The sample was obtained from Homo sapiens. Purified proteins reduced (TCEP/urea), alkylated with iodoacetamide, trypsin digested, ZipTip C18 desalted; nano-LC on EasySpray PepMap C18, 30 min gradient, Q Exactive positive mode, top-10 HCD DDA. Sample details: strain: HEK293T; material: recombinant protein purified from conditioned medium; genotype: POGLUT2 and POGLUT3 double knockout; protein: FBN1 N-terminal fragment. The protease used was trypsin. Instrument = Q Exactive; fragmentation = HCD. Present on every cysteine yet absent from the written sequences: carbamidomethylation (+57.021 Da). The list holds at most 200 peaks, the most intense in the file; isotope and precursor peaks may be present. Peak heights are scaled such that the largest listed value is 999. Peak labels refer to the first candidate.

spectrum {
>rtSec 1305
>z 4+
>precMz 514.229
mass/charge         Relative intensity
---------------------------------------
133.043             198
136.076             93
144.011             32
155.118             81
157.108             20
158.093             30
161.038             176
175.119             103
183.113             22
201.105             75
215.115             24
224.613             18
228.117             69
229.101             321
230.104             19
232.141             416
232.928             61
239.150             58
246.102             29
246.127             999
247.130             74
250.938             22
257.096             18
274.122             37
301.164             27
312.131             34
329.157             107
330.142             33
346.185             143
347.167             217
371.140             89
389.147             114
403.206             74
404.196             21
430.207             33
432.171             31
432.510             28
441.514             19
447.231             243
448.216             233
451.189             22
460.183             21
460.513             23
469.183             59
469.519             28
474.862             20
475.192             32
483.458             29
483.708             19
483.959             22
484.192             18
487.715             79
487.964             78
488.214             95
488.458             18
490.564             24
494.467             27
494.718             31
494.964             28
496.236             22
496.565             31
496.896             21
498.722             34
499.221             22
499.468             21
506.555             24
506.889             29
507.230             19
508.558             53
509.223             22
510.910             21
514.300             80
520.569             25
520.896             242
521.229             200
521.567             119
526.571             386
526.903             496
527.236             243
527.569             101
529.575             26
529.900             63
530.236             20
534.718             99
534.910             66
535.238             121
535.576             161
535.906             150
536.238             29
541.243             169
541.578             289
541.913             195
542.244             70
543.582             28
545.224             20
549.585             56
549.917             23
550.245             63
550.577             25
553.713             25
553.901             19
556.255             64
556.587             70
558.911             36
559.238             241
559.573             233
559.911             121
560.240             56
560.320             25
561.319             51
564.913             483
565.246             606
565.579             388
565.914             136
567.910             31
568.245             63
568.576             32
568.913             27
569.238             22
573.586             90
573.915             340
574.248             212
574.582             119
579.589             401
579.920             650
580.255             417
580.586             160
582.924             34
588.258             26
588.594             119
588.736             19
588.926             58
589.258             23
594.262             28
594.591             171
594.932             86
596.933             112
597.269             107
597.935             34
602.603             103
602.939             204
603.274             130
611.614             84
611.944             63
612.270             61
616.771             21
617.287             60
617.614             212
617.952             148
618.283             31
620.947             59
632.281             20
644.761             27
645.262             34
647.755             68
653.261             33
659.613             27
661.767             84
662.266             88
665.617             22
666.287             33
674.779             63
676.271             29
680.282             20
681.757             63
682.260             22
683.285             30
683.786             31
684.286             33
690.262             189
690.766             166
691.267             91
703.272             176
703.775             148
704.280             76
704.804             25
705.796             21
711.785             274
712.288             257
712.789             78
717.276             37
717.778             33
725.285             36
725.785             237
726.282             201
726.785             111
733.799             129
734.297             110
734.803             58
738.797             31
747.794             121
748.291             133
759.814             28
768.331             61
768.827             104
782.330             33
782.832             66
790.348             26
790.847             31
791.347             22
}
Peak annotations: none
Peptide: unassigned
Neutral mass: 2052.887 Da